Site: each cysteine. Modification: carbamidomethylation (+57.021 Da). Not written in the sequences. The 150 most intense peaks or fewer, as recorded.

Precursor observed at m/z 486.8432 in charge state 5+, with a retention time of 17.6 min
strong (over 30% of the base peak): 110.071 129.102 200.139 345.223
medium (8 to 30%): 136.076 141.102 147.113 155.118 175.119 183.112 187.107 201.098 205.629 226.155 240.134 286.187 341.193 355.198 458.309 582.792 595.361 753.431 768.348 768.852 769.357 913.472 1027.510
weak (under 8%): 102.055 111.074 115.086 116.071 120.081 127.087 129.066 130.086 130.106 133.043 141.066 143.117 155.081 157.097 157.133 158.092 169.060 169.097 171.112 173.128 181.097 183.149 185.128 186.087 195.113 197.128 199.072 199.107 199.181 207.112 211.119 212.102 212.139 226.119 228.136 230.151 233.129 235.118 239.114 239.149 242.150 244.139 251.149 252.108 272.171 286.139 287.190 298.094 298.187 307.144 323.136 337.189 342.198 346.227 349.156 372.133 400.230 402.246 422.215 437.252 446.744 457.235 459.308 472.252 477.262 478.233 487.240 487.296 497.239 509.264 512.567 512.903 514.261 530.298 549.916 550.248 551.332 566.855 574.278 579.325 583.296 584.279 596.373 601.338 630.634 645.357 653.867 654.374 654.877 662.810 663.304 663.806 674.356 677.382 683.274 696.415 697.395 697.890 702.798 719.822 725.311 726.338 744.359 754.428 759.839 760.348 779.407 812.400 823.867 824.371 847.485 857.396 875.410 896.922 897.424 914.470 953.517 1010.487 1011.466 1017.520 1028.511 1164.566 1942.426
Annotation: 102.055: Imm-E | 110.071: Imm-H | 111.074: Imm-H 13C | 133.043: Imm-C(cam) | 158.092: y1-NH3 | 175.119: y1 | 200.139: a2 | 228.136: b2 | 298.187: y5^2 | 337.189: internal-PKE-H2O | 345.223: y3 | 346.227: y3 13C | 355.198: internal-PKE | 372.133: internal-PNC | 457.235: y8^2 | 458.309: y4 | 512.567: y13^3 | 512.903: y13^3 13C | 514.261: y9^2 | 574.278: y10-NH3^2 | 582.792: y10^2 | 583.296: y10^2 13C | 595.361: y5 | 630.634: y16^3 | 662.810: y11^2 | 696.415: y6 | 719.822: y12^2 | 753.431: y7 | 754.428: y7 13C | 759.839: y13-NH3^2 | 768.348: y13^2 | 768.852: y13^2 13C | 769.357: y13^2 13C2 | 823.867: y14-H2O^2 | 824.371: y14-NH3^2 | 896.922: y15^2 | 897.424: y15^2 13C | 913.472: y8 | 914.470: y8 13C | 1010.487: y9-NH3 | 1027.510: y9 | 1028.511: y9 13C | 1164.566: y10
Potential peptides:
1. NIGQKPKEPNCHNCGTHIGLR (prob. 99%)
Modifications: only the fixed ones
Calculated monoisotopic mass: 2429.1805 Da
Precursor error: -0.3 ppm
Share of listed intensity explained: 39%
Backbone bonds with an ion: 15 of 20
Residues whose order the peaks leave open: N1-I2, G3-K5, K7-E8, G19-L20

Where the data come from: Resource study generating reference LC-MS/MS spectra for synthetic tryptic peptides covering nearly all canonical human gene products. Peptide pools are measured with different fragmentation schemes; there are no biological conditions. Conditions of this sample: run type: standard. Precursor fragmentation: HCD. Sample: chemically synthesised peptides.